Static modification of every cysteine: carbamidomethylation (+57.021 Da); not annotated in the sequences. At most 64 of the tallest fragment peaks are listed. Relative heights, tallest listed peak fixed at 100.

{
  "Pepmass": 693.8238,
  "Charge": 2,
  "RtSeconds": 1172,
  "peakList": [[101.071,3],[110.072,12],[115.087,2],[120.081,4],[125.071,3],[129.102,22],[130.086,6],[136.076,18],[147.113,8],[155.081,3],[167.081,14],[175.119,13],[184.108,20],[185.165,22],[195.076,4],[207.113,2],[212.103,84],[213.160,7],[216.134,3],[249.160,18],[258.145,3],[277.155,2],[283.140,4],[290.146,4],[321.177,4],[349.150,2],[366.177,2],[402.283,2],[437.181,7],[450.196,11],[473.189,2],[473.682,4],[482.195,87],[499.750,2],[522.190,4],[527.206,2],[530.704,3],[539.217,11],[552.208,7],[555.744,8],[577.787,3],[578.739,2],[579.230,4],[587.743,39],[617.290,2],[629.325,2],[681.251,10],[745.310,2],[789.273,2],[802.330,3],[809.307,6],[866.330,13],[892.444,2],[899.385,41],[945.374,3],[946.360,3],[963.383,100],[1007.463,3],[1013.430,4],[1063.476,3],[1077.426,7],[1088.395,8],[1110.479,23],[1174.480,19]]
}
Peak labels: y1 +R 175.12, y2 +D 290.15, y3 +M(ox) 437.18, y4 +D 552.21, y5 +E 681.25, y6 +Q 809.31, y7 +G 866.33, y8 +P 963.38, y8++ 482.20, y9 +N 1077.43, y9++ 539.22, y10 +P 1174.48, y10++ 587.74, b2 +LV 213.16, y6-CH4SO 745.31, y7-CH4SO 802.33, y8-CH4SO 899.39, y8-H2O 945.37, y8-NH3 946.36, y8-CH4SO++ 450.20, y8-H2O++ 473.19, y8-NH3++ 473.68, y9-CH4SO 1013.43, y9-NH3++ 530.70, y10-CH4SO 1110.48, y10-CH4SO++ 555.74, y10-H2O++ 578.74, y10-NH3++ 579.23, a2 185.17, int(PG) 155.08, int(PN-CO) 184.11, int(PN) 212.10, int(PGQ) 283.14, int(PNPG) 366.18, int(PGQED) 527.21, imm. Q 101.07
Call: LVPNPGQEDM(ox)DR
Assignment confidence: confident, 99%
Calculated mass: 1385.6245 Da | Intensity explained: 78% | Residues the ladder does not order: L1-V2

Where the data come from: Enzyme used for proteolysis: trypsin. MS used: Q Exactive HF-X.